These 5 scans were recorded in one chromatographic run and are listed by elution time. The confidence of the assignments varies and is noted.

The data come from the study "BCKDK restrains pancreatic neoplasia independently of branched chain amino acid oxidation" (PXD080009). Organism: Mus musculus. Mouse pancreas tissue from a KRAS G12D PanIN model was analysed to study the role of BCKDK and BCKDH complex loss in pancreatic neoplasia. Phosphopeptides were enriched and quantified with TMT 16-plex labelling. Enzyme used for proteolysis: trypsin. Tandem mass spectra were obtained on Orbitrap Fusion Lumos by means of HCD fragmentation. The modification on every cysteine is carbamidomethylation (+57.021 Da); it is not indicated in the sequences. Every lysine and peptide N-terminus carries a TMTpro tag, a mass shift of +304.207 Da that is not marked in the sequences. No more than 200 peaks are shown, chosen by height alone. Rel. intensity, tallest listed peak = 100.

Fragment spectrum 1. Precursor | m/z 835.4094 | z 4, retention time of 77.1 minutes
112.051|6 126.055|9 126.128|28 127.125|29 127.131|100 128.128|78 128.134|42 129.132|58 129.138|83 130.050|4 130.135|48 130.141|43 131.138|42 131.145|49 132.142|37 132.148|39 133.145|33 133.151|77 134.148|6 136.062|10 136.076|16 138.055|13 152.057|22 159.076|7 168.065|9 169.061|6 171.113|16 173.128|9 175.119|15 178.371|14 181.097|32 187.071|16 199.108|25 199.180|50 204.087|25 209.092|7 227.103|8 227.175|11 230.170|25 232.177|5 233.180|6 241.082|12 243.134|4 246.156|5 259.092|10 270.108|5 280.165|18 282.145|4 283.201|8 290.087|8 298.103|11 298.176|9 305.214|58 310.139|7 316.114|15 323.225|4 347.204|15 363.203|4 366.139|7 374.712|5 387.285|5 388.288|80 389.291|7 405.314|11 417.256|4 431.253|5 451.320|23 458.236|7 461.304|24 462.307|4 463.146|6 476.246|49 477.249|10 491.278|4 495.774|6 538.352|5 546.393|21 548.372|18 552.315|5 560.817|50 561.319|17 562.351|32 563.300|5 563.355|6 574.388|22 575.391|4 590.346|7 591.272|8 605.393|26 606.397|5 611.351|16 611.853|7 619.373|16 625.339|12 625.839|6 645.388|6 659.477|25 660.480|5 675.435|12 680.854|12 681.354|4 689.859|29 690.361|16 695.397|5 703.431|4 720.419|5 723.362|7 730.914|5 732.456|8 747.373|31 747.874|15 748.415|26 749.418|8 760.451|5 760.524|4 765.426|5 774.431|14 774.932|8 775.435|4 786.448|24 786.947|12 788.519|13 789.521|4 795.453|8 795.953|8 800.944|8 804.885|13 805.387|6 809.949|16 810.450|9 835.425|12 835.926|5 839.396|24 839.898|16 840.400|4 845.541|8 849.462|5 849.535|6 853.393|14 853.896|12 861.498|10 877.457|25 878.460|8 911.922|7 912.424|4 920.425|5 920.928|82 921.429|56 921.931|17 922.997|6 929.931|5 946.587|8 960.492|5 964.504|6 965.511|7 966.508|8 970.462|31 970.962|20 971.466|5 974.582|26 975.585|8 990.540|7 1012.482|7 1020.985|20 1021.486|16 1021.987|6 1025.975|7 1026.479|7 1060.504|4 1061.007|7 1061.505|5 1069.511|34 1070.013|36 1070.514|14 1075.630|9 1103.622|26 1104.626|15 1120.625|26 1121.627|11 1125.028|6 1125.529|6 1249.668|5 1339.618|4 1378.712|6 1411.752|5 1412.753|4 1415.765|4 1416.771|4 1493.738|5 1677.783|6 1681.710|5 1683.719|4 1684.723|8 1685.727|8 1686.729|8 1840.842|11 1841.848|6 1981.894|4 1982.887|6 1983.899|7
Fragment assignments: none
Candidates: unknown

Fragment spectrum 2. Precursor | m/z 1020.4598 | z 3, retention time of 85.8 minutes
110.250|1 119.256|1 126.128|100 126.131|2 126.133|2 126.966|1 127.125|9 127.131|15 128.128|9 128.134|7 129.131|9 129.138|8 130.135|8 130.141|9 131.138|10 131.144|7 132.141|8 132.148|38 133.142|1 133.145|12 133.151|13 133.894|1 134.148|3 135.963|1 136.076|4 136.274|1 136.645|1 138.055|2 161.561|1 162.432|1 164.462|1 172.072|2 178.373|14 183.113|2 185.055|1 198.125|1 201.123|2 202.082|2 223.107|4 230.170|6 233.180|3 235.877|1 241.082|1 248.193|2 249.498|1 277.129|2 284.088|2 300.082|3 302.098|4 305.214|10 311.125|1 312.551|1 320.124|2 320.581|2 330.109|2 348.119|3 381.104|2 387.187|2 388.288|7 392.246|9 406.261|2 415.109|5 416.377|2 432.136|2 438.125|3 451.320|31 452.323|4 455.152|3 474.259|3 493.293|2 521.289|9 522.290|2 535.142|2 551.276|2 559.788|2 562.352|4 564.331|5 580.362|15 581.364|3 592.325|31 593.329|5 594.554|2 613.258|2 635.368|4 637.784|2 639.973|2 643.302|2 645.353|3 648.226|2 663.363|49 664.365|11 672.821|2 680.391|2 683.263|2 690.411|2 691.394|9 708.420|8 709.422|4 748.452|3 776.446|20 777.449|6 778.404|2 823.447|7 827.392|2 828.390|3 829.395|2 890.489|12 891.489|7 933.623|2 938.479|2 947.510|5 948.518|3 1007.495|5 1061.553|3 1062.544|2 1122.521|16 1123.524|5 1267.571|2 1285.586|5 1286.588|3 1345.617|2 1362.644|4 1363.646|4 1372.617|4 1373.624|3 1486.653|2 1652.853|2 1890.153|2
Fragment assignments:
y1: 451.320
y2: 580.362
y3: 708.420
y4: 823.447
y5: 938.479
b1: 392.246
b2: 521.289
b3: 592.325
b4: 663.363
b5: 776.446
b6: 890.489
b7: 947.510
b8: 1061.553
b11: 1362.644
y2-H2O: 562.352
y3-H2O: 690.411
y3-NH3: 691.394
y6-H3PO4: 1007.495
y7-H3PO4: 1122.521
y8-H3PO4: 1285.586
y8-H3PO4++: 643.302
y9-H3PO4: 1372.617
y10-H3PO4: 1486.653
b4-H2O: 645.353
b11-NH3: 1345.617
a2: 493.293
a3: 564.331
a4: 635.368
a5: 748.452
internal NG: 172.072
internal NS: 202.082
internal GED-H2O: 284.088
internal GED: 302.098
immonium Y: 136.076
intact tag: 305.214
reporter ion: 126.128
reporter ion: 126.131
reporter ion: 126.133
reporter ion: 127.125
reporter ion: 127.131
reporter ion: 128.128
reporter ion: 128.134
reporter ion: 129.131
reporter ion: 129.138
reporter ion: 130.135
reporter ion: 130.141
reporter ion: 131.138
reporter ion: 131.144
reporter ion: 132.141
reporter ion: 132.148
reporter ion: 133.142
reporter ion: 133.145
reporter ion: 133.151
reporter ion: 134.148
y1 isotope: 452.323
b2 isotope: 522.290
y2 isotope: 581.364
b3 isotope: 593.329
b4 isotope: 664.365
y3 isotope: 709.422
b5 isotope: 777.449
b6 isotope: 891.489
b7 isotope: 948.518
y7-H3PO4 isotope: 1123.524
y8-H3PO4 isotope: 1286.588
b11 isotope: 1363.646
y9-H3PO4 isotope: 1373.624
Candidates: {"SEAALNGNGEDLNSYDS[+79.9663]DDQEK": "near certain"}
Modified residues: phosphorylation on S17
Explained intensity: 82%
Source protein: CAP-Gly domain-containing linker protein 1 (Clip1, Q922J3)
Species: Mus musculus
Residues whose order the peaks leave open: G9-D11, L12-S17

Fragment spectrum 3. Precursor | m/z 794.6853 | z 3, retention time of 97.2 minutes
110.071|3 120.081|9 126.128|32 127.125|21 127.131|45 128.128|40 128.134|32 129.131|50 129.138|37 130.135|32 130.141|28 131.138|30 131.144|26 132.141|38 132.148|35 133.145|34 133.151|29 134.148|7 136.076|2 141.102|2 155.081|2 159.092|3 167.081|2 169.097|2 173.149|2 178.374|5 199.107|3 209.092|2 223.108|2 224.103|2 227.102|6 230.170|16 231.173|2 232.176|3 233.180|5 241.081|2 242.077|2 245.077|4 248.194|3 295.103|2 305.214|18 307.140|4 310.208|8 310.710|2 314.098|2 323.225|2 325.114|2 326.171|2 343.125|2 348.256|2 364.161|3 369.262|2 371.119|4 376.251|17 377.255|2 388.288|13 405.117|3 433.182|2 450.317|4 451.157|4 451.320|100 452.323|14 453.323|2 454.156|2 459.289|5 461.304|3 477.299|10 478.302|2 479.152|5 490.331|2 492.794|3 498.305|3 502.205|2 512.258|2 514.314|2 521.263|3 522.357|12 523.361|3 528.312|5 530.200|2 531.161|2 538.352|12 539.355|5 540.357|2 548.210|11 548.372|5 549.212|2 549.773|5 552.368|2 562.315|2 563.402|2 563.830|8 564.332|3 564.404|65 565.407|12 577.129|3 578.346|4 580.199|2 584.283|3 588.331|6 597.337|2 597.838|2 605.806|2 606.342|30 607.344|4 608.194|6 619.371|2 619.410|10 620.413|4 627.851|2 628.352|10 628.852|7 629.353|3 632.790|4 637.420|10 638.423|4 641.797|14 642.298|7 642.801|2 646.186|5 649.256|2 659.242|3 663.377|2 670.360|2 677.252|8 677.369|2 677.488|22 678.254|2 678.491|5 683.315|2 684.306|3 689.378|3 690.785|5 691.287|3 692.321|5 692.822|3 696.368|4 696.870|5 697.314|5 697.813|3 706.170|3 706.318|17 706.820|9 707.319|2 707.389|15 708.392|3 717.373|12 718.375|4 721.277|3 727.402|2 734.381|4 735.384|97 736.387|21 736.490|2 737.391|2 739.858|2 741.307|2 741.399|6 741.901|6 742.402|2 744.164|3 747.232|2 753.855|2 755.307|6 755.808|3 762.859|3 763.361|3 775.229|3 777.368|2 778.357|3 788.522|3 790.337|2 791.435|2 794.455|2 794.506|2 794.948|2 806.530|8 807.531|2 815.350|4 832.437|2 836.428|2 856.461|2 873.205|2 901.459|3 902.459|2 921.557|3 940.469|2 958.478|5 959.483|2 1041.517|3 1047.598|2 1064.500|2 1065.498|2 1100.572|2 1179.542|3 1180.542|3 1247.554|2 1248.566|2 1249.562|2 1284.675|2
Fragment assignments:
y1: 451.320
y2: 564.404
y3: 677.488
y4: 806.530
y5: 921.557
b1: 376.251
b2: 477.299
b3: 606.342
b4: 735.384
b5: 832.437
y4-H2O: 788.522
y7-H3PO4: 1047.598
b2-H2O: 459.289
b3-H2O: 588.331
b4-H2O: 717.373
b6-H3PO4: 901.459
b7-H3PO4: 958.478
a1: 348.256
a3: 578.346
a4: 707.389
internal EP-CO: 199.107
internal EP-H2O: 209.092
internal EP: 227.102
internal DE: 245.077
intact tag: 305.214
reporter ion: 126.128
reporter ion: 127.125
reporter ion: 127.131
reporter ion: 128.128
reporter ion: 128.134
reporter ion: 129.131
reporter ion: 129.138
reporter ion: 130.135
reporter ion: 130.141
reporter ion: 131.138
reporter ion: 131.144
reporter ion: 132.141
reporter ion: 132.148
reporter ion: 133.145
reporter ion: 133.151
reporter ion: 134.148
b1 isotope: 377.255
y1 isotope: 452.323
y1 2nd isotope: 453.323
b2 isotope: 478.302
y2 isotope: 565.407
b3 isotope: 607.344
y3 isotope: 678.491
a4 isotope: 708.392
b4-H2O isotope: 718.375
b4 isotope: 736.387
b4 2nd isotope: 737.391
y4 isotope: 807.531
b6-H3PO4 isotope: 902.459
b7-H3PO4 isotope: 959.483
Candidates: {"ATEEPS[+79.9663]GT[+79.9663]GS[+79.9663]DELIK": "very likely"}
Modified residues: phosphorylation on S6, phosphorylation on T8 and phosphorylation on S10
Explained intensity: 66%
Source protein: Caveolae-associated protein 1 (Cavin1, O54724)
Species: Mus musculus
Residues whose order the peaks leave open: S6-S10

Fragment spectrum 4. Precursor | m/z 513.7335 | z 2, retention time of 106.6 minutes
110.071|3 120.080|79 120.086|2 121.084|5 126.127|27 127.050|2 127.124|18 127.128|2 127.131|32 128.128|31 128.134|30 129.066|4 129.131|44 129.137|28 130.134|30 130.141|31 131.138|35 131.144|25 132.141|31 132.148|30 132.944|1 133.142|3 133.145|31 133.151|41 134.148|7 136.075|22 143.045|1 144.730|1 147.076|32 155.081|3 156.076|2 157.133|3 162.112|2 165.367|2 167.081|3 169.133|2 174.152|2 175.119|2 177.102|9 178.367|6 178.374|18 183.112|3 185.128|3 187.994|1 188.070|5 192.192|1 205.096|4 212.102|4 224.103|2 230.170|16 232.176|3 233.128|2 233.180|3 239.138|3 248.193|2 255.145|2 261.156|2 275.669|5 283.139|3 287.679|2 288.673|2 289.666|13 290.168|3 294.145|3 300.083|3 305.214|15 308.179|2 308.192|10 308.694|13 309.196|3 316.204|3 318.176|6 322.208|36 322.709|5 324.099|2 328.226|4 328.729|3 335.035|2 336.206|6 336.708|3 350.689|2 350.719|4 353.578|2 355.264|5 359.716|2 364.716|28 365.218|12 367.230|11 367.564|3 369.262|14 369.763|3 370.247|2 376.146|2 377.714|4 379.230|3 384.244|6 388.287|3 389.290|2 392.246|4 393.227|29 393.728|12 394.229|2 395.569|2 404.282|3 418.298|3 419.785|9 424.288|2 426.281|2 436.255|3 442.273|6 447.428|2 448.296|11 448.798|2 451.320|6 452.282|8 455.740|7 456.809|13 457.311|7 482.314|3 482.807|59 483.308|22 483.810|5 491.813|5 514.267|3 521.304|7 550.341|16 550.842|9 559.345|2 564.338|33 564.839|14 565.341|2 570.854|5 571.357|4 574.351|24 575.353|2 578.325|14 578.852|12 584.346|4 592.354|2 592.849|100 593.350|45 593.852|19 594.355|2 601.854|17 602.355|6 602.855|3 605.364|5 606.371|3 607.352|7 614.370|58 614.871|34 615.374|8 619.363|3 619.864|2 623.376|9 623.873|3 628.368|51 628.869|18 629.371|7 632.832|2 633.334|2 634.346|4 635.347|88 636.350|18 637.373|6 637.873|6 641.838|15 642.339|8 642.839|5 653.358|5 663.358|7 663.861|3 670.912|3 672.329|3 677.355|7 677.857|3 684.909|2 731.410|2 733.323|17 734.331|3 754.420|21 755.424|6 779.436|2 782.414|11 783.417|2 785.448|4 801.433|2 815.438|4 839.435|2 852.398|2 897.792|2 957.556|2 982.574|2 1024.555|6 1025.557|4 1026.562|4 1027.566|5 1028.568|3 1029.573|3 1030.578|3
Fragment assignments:
y2: 147.076
y3: 294.145
b1: 452.282
b4: 733.323
y2-H2O: 129.066
b2-H3PO4: 521.304
b3-H3PO4: 578.325
b4-H3PO4: 635.347
b5-H3PO4: 782.414
b6-H3PO4: 839.435
a1: 424.288
immonium F: 120.080
intact tag: 305.214
reporter ion: 126.127
reporter ion: 127.124
reporter ion: 127.128
reporter ion: 127.131
reporter ion: 128.128
reporter ion: 128.134
reporter ion: 129.131
reporter ion: 129.137
reporter ion: 130.134
reporter ion: 130.141
reporter ion: 131.138
reporter ion: 131.144
reporter ion: 132.141
reporter ion: 132.148
reporter ion: 133.142
reporter ion: 133.145
reporter ion: 133.151
reporter ion: 134.148
immonium F isotope: 121.084
b4-H3PO4 isotope: 636.350
b4 isotope: 734.331
b5-H3PO4 isotope: 783.417
Candidates: {"FS[+79.9663]GGFGA": "near certain"}
Modified residues: phosphorylation on S2
Explained intensity: 38%
Residues whose order the peaks leave open: S2-G4, G6-A7

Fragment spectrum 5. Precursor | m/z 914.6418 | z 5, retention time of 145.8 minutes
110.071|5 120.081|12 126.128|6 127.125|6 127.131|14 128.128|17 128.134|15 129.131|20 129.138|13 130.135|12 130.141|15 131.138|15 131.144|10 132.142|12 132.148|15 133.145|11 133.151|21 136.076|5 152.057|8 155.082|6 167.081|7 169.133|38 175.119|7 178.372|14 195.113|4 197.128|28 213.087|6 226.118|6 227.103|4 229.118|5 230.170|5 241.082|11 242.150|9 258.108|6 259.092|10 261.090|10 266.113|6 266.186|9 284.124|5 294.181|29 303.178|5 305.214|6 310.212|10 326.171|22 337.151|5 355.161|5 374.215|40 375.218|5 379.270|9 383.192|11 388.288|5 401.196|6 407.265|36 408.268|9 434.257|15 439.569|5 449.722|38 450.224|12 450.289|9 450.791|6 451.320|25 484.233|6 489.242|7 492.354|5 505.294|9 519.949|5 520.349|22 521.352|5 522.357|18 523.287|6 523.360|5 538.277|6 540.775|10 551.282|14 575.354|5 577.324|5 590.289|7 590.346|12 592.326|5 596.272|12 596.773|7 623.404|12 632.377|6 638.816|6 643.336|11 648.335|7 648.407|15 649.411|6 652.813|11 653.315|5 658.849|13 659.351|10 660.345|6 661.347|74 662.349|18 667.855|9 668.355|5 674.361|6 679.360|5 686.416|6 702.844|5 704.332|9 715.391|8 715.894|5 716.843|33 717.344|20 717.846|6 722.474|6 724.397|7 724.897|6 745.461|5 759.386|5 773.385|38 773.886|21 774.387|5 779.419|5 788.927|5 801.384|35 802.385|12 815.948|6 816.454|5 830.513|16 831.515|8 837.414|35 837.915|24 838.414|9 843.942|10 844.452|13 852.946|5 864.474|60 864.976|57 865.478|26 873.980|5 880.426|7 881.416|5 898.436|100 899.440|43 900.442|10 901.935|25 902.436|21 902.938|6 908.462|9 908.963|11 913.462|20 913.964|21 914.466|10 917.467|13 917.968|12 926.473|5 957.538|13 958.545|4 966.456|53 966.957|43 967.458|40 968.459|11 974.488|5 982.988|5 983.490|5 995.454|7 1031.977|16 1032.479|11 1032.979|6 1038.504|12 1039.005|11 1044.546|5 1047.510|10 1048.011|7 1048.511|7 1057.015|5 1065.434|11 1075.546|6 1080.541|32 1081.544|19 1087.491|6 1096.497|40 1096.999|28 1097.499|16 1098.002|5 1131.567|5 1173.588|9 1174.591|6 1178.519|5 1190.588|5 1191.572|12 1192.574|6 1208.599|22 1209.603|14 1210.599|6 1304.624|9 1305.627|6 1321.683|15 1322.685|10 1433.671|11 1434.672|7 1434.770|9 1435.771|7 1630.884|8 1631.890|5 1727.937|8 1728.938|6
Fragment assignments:
y1: 175.119
y3: 303.178
y4: 374.215
y5: 489.242
y6: 590.289
y7: 704.332
y8: 801.384
y8++: 401.196
y9: 898.436
y9++: 449.722
y10: 1065.434
y11: 1178.519
b1: 434.257
b2: 505.294
b3: 592.326
b8++: 596.272
b9: 1304.624
b9++: 652.813
b10++: 716.843
b11++: 773.385
b12++: 837.414
b13++: 901.935
b14++: 966.456
b15++: 1031.977
b16++: 1096.497
y9-H2O: 880.426
y9-NH3: 881.416
y10-H3PO4++: 484.233
y11-H3PO4: 1080.541
y11-H3PO4++: 540.775
y12-H3PO4: 1208.599
y13-H3PO4: 1321.683
y14-H3PO4: 1434.770
y16-H3PO4: 1630.884
y16-H3PO4++: 815.948
y17-H3PO4: 1727.937
y17-H3PO4++: 864.474
y22-NH3++: 1131.567
b4-H3PO4: 661.347
b10-H3PO4++: 667.855
b11-H3PO4++: 724.397
b13-H3PO4++: 852.946
b14-H3PO4++: 917.467
b15-H3PO4++: 982.988
b16-H3PO4++: 1047.510
b16-H2O++: 1087.491
internal GP: 155.082
internal PV-CO: 169.133
internal PP: 195.113
internal PV: 197.128
internal GPA: 226.118
internal EP: 227.103
internal VE: 229.118
internal EE-H2O: 241.082
internal IQ: 242.150
internal QE: 258.108
internal EE: 259.092
internal EM: 261.090
internal EGP-H2O: 266.113
internal EGP: 284.124
internal PPV: 294.181
internal PVL: 310.212
internal EPV: 326.171
internal EGPA: 355.161
internal PVEG: 383.192
internal PPVL: 407.265
internal PPVLI: 520.349
internal PVEGPA: 551.282
internal PAPPVL: 575.354
internal PPVLIQ: 648.407
internal PPTHIQ: 674.361
immonium H: 110.071
intact tag: 305.214
reporter ion: 126.128
reporter ion: 127.125
reporter ion: 127.131
reporter ion: 128.128
reporter ion: 128.134
reporter ion: 129.131
reporter ion: 129.138
reporter ion: 130.135
reporter ion: 130.141
reporter ion: 131.138
reporter ion: 131.144
reporter ion: 132.142
reporter ion: 132.148
reporter ion: 133.145
reporter ion: 133.151
y4 isotope: 375.218
internal PPVL isotope: 408.268
y9++ isotope: 450.224
internal PPVLI isotope: 521.352
internal PPVLI 2nd isotope: 522.357
internal PPVLI 3rd isotope: 523.360
b8++ isotope: 596.773
internal PPVLIQ isotope: 649.411
b9++ isotope: 653.315
b4-H3PO4 isotope: 662.349
b10-H3PO4++ isotope: 668.355
b10++ isotope: 717.344
b10++ 2nd isotope: 717.846
b11-H3PO4++ isotope: 724.897
b11++ isotope: 773.886
b11++ 2nd isotope: 774.387
y8 isotope: 802.385
y16-H3PO4++ isotope: 816.454
b12++ isotope: 837.915
b12++ 2nd isotope: 838.414
y17-H3PO4++ isotope: 864.976
y17-H3PO4++ 2nd isotope: 865.478
y9 isotope: 899.440
y9 2nd isotope: 900.442
b13++ isotope: 902.436
b13++ 2nd isotope: 902.938
b14-H3PO4++ isotope: 917.968
b14++ isotope: 966.957
b14++ 2nd isotope: 967.458
b15-H3PO4++ isotope: 983.490
b15++ isotope: 1032.479
b15++ 2nd isotope: 1032.979
b16-H3PO4++ isotope: 1048.011
b16-H3PO4++ 2nd isotope: 1048.511
y11-H3PO4 isotope: 1081.544
b16++ isotope: 1096.999
b16++ 2nd isotope: 1097.499
b16++ 3rd isotope: 1098.002
y12-H3PO4 isotope: 1209.603
y12-H3PO4 2nd isotope: 1210.599
b9 isotope: 1305.627
y13-H3PO4 isotope: 1322.685
y14-H3PO4 isotope: 1435.771
y16-H3PO4 isotope: 1631.890
y17-H3PO4 isotope: 1728.938
Candidates: {"EASS[+79.9663]PPTHIQLQEEMEPVEGPAPPVLIQLS[+79.9663]PPNTDAGAR as its M+2 isotope": "likely", "EAS[+79.9663]SPPTHIQLQEEMEPVEGPAPPVLIQLS[+79.9663]PPNTDAGAR as its M+2 isotope": "long shot"}
Same sequence; the site is what is uncertain.
Source protein: Apoptotic chromatin condensation inducer in the nucleus (Acin1, Q9JIX8)
Species: Mus musculus